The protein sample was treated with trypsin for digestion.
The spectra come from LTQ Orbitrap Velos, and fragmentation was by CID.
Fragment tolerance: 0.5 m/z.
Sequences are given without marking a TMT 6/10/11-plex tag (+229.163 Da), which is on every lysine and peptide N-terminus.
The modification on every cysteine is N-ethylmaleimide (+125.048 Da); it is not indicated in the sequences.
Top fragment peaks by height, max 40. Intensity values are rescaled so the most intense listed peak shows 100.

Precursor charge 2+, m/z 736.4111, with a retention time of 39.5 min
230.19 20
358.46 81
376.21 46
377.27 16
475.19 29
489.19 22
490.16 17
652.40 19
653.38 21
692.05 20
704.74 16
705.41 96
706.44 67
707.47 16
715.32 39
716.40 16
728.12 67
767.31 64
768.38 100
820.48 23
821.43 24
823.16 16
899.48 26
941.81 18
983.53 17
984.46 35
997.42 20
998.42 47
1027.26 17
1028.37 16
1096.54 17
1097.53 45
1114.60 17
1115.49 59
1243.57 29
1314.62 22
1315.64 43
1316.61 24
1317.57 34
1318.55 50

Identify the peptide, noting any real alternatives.
QMYDMVVK (very strong)

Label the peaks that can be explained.
376.21,y1
475.19,y2
705.41,y4
820.48,y5
983.53,y6
1114.60,y7
489.19,b2
652.40,b3
767.31,b4
997.42,b6
1096.54,b7
1097.53,y7-NH3
377.27,y1 isotope